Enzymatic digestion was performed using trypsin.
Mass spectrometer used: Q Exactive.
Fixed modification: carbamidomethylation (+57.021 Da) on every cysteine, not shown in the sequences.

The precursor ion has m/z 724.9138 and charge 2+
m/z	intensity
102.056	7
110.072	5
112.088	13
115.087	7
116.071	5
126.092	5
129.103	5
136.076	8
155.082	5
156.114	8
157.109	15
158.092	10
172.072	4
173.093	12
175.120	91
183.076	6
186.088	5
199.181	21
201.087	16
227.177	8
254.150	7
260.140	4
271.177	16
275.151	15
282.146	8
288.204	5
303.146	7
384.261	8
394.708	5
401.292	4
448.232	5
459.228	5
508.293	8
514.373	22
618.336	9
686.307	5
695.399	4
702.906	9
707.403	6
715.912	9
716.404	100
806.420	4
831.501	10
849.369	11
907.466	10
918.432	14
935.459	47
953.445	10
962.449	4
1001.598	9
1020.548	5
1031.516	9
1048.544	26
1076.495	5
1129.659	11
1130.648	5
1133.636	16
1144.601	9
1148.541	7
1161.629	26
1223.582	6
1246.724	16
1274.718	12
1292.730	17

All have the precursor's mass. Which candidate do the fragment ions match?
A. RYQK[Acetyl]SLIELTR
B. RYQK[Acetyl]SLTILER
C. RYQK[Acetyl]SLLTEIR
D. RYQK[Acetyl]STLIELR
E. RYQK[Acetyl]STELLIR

E

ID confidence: good
Fragment assignments: 102.056 = E immonium; 112.088 = R-NH3 immonium; 126.092 = K(ac)-NH3 immonium; 136.076 = Y immonium; 157.109 = y1-H2O; 158.092 = y1-NH3; 175.120 = y1; 199.181 = int LL-CO; 227.177 = int LL; 271.177 = y2-NH3; 288.204 = y2; 303.146 = b2-NH3; 384.261 = y3-NH3; 394.708 = b6-H2O^2; 401.292 = y3; 448.232 = b3; 459.228 = b7-H2O^2; 514.373 = y4; 618.336 = b4; 715.912 = parent-H2O^2; 716.404 = parent-NH3^2; 806.420 = b6; 831.501 = y7; 907.466 = a7; 918.432 = b7-NH3; 935.459 = b7; 1001.598 = y8; 1020.548 = a8; 1031.516 = b8-NH3; 1048.544 = b8; 1129.659 = y9; 1133.636 = a9; 1144.601 = b9-NH3; 1161.629 = b9; 1246.724 = a10; 1274.718 = b10; 1292.730 = y10